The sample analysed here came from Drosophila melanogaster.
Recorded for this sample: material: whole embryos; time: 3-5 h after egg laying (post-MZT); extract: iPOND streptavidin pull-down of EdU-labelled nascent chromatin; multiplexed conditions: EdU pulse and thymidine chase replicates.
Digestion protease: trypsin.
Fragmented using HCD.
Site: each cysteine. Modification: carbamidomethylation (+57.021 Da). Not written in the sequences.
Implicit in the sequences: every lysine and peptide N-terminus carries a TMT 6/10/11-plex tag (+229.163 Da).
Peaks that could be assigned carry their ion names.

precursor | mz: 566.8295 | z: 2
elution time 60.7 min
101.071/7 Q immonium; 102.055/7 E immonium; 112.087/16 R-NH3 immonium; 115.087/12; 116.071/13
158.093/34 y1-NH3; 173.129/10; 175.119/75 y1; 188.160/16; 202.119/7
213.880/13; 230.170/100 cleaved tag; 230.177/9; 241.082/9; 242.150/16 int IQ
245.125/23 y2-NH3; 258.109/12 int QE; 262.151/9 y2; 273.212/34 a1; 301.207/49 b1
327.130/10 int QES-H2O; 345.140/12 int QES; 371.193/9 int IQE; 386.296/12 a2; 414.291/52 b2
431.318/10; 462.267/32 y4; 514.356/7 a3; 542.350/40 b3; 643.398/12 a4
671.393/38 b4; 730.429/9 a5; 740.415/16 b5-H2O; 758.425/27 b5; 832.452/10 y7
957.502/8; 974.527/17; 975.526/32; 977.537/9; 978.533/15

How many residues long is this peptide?
It contains 8 residues.

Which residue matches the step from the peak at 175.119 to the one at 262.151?
A gap of 87.032 fits serine (S), residue mass 87.032.

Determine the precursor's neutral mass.
In daltons, 1131.644, from (m/z − 1.00728) × 2.

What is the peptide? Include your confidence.
AIQESLSR
Confidence: confident

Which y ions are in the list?
y1, y2, y4 and y7.

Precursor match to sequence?
The error is -0.6 ppm, given a calculated m/z of 566.8298.

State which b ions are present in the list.
b1, b2, b3, b4 and b5.